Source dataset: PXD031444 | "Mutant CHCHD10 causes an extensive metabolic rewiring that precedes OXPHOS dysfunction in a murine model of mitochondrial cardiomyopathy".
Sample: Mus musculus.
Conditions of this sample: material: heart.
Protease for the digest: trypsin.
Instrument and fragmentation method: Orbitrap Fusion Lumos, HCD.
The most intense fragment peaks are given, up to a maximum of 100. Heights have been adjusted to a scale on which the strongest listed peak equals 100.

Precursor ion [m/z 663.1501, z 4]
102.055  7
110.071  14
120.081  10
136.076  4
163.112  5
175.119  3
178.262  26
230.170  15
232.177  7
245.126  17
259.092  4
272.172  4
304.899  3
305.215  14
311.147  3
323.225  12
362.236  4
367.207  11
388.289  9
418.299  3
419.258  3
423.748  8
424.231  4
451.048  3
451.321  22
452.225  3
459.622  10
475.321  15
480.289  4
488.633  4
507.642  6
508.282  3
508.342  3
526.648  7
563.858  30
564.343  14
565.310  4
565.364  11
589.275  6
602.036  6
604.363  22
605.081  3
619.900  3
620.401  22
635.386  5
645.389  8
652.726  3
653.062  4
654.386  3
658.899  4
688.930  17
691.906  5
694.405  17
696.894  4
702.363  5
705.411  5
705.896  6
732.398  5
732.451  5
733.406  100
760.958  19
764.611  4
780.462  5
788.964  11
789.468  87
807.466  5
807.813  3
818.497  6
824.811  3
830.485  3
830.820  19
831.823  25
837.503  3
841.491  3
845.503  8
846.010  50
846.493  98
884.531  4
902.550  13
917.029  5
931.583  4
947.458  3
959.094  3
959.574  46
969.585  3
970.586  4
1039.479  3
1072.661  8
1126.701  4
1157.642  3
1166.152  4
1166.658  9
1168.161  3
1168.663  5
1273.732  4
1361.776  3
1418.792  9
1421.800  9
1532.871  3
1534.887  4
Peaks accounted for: {"451.321": "y1+", "565.364": "y2+", "694.405": "y3+", "1126.701": "y4+", "563.858": "y4++", "620.401": "y5++", "688.930": "y6++", "459.622": "y6+++", "732.451": "y7++", "488.633": "y7+++", "760.958": "y8++", "507.642": "y8+++", "789.468": "y9++", "526.648": "y9+++", "846.010": "y10++", "564.343": "y10+++", "902.550": "y11++", "602.036": "y11+++", "959.094": "y12++", "362.236": "b1+", "475.321": "b2+", "604.363": "b3+", "733.406": "b4+", "846.493": "b5+", "959.574": "b6+", "1072.661": "b7+", "1273.732": "b10+", "705.896": "b11++", "652.726": "b13+++", "780.462": "y9-H2O++", "837.503": "y10-NH3++", "696.894": "b11-H2O++", "969.585": "b13-H2O++", "705.411": "a4+", "818.497": "a5+", "931.583": "a6+", "658.899": "parent-NH3++++", "259.092": "internal-EE", "102.055": "imm E", "110.071": "imm H", "305.215": "cleaved tag", "653.062": "b13+++ M+1"}
Possible identities:
  [+304.2071]-GLEELLIGGSHLK[+304.2071]ENK[+304.2071] [high, 99%]
Elemental formula: C100[13C]21H204N24[15N]6O34
Monoisotopic mass: 2648.5683 Da
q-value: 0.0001
Source protein: Collagen alpha-1(VI) chain (Col6a1, Q04857)
Location: 135-150
Species: Mus musculus
Observed mass: 2648.571 Da
Residues whose order the peaks leave open: none